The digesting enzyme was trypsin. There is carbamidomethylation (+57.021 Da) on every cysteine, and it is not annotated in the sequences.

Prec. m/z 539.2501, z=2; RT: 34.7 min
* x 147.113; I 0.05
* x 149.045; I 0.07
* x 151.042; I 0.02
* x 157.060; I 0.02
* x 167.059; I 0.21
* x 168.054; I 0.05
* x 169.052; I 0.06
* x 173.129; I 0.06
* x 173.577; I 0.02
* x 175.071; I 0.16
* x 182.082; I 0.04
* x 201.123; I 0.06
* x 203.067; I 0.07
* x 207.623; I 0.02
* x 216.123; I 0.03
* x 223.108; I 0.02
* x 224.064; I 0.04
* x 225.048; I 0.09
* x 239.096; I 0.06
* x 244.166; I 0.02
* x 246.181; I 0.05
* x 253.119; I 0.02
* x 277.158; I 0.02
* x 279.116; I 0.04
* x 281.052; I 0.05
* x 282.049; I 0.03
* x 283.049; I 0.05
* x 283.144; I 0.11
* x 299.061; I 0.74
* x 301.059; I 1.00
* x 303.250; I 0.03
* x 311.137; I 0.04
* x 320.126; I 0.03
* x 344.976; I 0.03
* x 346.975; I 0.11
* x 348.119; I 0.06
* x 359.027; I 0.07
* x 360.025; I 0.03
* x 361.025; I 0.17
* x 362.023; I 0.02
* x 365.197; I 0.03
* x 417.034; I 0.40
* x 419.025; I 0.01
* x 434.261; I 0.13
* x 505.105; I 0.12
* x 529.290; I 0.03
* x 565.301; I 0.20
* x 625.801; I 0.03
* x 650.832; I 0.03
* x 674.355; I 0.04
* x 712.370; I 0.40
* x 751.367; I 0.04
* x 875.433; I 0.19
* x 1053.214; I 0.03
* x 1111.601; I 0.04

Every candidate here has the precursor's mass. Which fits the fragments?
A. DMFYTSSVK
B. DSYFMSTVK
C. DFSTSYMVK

It's B: DSYFMSTVK. b and y ion matches: 2 for A, 7 for B and 2 for C.

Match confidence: very high
Fragment assignments:
mz,ion
147.113,y1
175.071,a2
203.067,b2
246.181,y2
320.126,int. MST
348.119,b3-H2O
434.261,y4
565.301,y5
712.370,y6
875.433,y7